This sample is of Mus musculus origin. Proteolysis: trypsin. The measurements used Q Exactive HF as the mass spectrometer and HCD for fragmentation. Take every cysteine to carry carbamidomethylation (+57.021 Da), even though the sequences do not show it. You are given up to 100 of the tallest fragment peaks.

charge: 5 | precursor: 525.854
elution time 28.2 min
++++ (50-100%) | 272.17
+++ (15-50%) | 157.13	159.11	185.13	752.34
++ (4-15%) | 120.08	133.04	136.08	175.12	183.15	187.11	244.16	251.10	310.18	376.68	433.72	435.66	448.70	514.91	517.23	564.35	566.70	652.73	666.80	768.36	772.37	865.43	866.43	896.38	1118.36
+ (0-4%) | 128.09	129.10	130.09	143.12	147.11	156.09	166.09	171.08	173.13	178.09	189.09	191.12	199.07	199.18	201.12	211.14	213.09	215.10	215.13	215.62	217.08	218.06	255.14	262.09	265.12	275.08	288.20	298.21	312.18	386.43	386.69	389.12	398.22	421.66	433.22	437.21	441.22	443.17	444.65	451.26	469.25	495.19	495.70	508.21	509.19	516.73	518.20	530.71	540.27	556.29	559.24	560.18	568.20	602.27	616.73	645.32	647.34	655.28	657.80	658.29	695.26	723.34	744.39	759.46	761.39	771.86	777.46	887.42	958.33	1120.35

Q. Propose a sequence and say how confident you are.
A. FLHASPDVSEPIEGLHPNEDEHR
Confidence in the match: 0.99
Other contenders: -

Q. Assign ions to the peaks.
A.
175.12	y1
120.08	Imm-F
896.38	y7
666.80	y11^2
514.91	y13^3
768.36	b7
448.70	y7^2
517.23	y8^2
865.43	b16^2
556.29	b5
723.34	y12^2
657.80	y11-H2O^2
398.22	b3
312.18	y2
508.21	y8-H2O^2
658.29	y11-NH3^2
602.27	y10^2
469.25	b4
771.86	y13^2
441.22	y3

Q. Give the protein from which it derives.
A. Platelet glycoprotein 4 (Cd36, Q08857), residues 346 to 368.

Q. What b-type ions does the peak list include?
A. b3, b4, b5, b7 and b16.